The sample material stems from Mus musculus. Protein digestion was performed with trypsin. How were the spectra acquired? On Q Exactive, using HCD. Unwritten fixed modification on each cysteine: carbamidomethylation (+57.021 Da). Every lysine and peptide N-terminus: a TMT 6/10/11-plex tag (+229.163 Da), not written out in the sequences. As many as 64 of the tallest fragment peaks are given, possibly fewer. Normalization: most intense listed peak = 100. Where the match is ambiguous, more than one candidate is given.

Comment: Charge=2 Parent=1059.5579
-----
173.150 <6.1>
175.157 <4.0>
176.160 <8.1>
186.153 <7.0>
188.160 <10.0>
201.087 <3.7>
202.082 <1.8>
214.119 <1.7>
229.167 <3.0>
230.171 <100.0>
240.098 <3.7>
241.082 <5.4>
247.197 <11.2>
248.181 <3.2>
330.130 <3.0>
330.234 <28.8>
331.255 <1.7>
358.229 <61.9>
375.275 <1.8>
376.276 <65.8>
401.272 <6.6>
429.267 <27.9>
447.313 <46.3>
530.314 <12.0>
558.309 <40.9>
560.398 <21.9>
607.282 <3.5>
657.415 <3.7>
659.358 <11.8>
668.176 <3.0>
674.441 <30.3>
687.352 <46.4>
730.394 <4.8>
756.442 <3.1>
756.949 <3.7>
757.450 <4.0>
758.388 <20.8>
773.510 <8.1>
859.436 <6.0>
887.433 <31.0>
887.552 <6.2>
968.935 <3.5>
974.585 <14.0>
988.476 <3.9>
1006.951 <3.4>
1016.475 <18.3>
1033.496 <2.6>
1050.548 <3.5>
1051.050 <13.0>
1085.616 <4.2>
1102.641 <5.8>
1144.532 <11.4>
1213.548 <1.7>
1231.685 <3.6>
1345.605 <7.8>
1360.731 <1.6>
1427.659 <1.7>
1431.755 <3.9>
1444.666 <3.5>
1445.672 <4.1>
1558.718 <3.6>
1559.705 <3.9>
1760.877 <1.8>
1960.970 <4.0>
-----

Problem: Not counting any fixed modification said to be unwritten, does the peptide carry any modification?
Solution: No, none to report.

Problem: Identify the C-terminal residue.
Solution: K, lysine.

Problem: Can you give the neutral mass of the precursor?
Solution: 2117.101 Da, the result of (m/z minus 1.00728) times 2.

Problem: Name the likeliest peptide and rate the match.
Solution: QAEEAEEQSNVNLAK
Posterior probability: 99%

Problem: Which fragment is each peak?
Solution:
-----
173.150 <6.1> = ?
175.157 <4.0> = ?
176.160 <8.1> = ?
186.153 <7.0> = ?
188.160 <10.0> = ?
201.087 <3.7> = internal AE
202.082 <1.8> = internal SN
214.119 <1.7> = internal NV
229.167 <3.0> = ?
230.171 <100.0> = tag ion
240.098 <3.7> = ?
241.082 <5.4> = ?
247.197 <11.2> = ?
248.181 <3.2> = ?
330.130 <3.0> = internal AEE
330.234 <28.8> = a(1)
331.255 <1.7> = ?
358.229 <61.9> = b(1)
375.275 <1.8> = ?
376.276 <65.8> = y(1)
401.272 <6.6> = a(2)
429.267 <27.9> = b(2)
447.313 <46.3> = y(2)
530.314 <12.0> = a(3)
558.309 <40.9> = b(3)
560.398 <21.9> = y(3)
607.282 <3.5> = ?
657.415 <3.7> = y(4)-NH3
659.358 <11.8> = a(4)
668.176 <3.0> = ?
674.441 <30.3> = y(4)
687.352 <46.4> = b(4)
730.394 <4.8> = a(5)
756.442 <3.1> = ?
756.949 <3.7> = ?
757.450 <4.0> = ?
758.388 <20.8> = b(5)
773.510 <8.1> = y(5)
859.436 <6.0> = a(6)
887.433 <31.0> = b(6)
887.552 <6.2> = y(6)
968.935 <3.5> = ?
974.585 <14.0> = y(7)
988.476 <3.9> = a(7)
1006.951 <3.4> = ?
1016.475 <18.3> = b(7)
1033.496 <2.6> = ?
1050.548 <3.5> = precursor-H2O(2+)
1051.050 <13.0> = precursor-NH3(2+)
1085.616 <4.2> = y(8)-NH3
1102.641 <5.8> = y(8)
1144.532 <11.4> = b(8)
1213.548 <1.7> = b(9)-H2O
1231.685 <3.6> = y(9)
1345.605 <7.8> = b(10)
1360.731 <1.6> = y(10)
1427.659 <1.7> = b(11)-NH3
1431.755 <3.9> = y(11)
1444.666 <3.5> = b(11)
1445.672 <4.1> = b(11) iso1
1558.718 <3.6> = b(12)
1559.705 <3.9> = ?
1760.877 <1.8> = y(14)
1960.970 <4.0> = ?
-----

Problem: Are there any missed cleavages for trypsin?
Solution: Missed cleavages: none.

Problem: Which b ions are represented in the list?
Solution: b1, b2, b3, b4, b5, b6, b7, b8, b10, b11 and b12.

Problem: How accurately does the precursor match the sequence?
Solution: Using the theoretical m/z of 1059.5576, one obtains an error of +0.3 ppm.

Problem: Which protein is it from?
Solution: Myosin-4 (Myh4, Q5SX39), residues 1885 to 1899; the same sequence is also encoded elsewhere (other genes: 1).